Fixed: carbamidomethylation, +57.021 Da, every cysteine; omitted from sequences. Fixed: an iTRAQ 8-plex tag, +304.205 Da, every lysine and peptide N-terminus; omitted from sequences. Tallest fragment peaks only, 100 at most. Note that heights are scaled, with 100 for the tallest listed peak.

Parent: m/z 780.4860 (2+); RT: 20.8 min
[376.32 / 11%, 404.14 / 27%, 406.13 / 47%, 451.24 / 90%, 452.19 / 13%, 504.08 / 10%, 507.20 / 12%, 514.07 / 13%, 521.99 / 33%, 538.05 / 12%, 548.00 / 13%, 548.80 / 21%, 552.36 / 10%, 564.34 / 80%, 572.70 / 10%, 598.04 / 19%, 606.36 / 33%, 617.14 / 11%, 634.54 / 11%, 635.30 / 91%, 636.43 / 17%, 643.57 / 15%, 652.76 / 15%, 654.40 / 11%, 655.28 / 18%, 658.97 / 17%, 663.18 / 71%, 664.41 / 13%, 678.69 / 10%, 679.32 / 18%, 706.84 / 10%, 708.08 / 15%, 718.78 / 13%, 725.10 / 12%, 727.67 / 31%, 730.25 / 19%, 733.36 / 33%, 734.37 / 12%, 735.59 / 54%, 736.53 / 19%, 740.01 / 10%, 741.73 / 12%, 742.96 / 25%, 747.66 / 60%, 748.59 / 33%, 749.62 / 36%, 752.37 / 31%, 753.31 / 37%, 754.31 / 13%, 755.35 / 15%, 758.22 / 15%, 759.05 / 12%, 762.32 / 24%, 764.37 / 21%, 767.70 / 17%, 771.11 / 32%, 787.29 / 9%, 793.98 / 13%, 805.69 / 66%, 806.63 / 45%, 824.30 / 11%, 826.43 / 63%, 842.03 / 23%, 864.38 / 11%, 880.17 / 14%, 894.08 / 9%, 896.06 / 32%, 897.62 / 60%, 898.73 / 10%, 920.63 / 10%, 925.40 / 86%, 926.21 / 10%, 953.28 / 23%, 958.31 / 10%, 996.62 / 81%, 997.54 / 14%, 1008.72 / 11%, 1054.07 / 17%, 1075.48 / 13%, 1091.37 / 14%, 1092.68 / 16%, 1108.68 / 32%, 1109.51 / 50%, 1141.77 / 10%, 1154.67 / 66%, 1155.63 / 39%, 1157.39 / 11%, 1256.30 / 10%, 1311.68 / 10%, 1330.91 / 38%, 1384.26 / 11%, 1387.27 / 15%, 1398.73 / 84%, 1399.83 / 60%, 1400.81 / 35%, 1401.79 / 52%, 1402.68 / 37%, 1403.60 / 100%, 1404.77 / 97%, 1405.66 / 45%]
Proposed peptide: TTGVYVALK
Confidence in the match: firm
Mods: only the fixed ones; Theoretical neutral mass: 1558.9544 Da; Precursor mass error: +2.0 ppm; Cleavages seen: 7 of 8; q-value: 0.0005; Neutral mass: 1558.957 Da; Order not shown by the fragments: A7-L8
Assigned peaks: 406.13 = b1 | 451.24 = y1 | 452.19 = y1 isotope | 507.20 = b2 | 564.34 = y2 or b3 | 635.30 = y3 | 636.43 = y3 isotope | 663.18 = b4 | 771.11 = parent-H2O++ | 826.43 = b5 | 897.62 = y5 | 898.73 = y5 isotope | 925.40 = b6 | 926.21 = b6 isotope | 996.62 = y6 | 997.54 = y6 isotope | 1109.51 = b8 | 1154.67 = y8 | 1155.63 = y8 isotope

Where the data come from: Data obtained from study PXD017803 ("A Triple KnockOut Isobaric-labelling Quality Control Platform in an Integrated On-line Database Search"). Sample from Saccharomyces cerevisiae. Proteolysis: trypsin. Which fragmentation method? CID. The fragment scans are low resolution (about ±0.5 m/z).